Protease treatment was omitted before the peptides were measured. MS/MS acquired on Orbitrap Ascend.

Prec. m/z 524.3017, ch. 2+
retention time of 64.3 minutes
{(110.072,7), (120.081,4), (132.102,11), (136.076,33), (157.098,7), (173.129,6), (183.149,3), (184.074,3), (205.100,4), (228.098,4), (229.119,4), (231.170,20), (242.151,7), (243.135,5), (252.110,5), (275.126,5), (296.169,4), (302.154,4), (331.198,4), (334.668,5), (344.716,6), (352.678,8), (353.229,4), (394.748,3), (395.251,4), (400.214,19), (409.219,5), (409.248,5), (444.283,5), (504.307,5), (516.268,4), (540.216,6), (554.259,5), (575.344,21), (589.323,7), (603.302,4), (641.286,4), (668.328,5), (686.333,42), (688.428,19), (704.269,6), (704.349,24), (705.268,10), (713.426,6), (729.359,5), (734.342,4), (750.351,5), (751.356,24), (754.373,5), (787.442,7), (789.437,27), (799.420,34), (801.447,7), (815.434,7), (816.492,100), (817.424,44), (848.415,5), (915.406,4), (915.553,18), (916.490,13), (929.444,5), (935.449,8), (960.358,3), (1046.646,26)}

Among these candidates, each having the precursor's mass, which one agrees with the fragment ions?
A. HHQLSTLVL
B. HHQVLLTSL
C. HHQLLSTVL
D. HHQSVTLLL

A, namely HHQLSTLVL. For the b and y ions, the match counts are 10 for A, 3 for B, 7 for C and 3 for D.

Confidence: very high
Ions assigned:
  817.42 b7
  686.33 b6-H2O
  799.42 b7-H2O
  789.44 a7
  704.35 b6
  231.17 y2
  400.21 b7-H2O^2
  132.10 y1
  352.68 b6^2
  110.07 immonium H
  275.13 b2
  409.22 b7^2
  302.15 b5^2
  603.30 b5
  516.27 b4
Likely interfering peptide: RPLHALQVL [z=2] - b4 504.31, b5 575.34, b6 688.43, b8 915.55